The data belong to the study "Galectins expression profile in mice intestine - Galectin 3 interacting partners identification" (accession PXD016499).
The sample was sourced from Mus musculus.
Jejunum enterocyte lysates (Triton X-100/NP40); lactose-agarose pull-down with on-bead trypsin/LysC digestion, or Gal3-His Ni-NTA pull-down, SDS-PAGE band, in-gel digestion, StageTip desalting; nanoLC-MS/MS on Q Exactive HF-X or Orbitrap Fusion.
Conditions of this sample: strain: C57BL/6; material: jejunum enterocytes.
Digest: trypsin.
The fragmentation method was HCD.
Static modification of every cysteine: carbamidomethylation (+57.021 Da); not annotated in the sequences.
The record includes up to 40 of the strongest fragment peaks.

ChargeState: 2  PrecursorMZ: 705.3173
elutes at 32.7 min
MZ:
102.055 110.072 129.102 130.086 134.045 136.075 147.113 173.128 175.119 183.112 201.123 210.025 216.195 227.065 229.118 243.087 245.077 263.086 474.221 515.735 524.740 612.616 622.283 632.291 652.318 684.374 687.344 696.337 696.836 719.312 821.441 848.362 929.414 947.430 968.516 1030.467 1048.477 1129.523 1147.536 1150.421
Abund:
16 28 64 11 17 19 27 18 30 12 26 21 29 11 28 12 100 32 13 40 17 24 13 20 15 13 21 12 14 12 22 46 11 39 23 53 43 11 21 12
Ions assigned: 102.055: immonium E, 134.045: y1, 173.128: int VT-CO, 183.112: int VT-H2O, 201.123: int VT, 229.118: int EV, 245.077: y2-H2O, 263.086: y2, 474.221: b4, 515.735: b10-H2O^2+, 524.740: b10^2+, 632.291: b6, 719.312: b7, 848.362: b8, 929.414: b9-H2O, 947.430: b9, 1030.467: b10-H2O, 1048.477: b10, 1129.523: b11-H2O, 1147.536: b11
Suggested sequence: KTEDSASEVTVED (high)
Mods: none
Calculated mass: 1408.6205 Da
Precursor mass error: -0.4 ppm
Matched intensity: 58%
Cleavages seen: 8 of 12
Protein: Ubiquitin-like modifier-activating enzyme 5 (Uba5, Q8VE47)
Protein positions: 376-388
Species: Mus musculus
Termini: one end was not made by the enzyme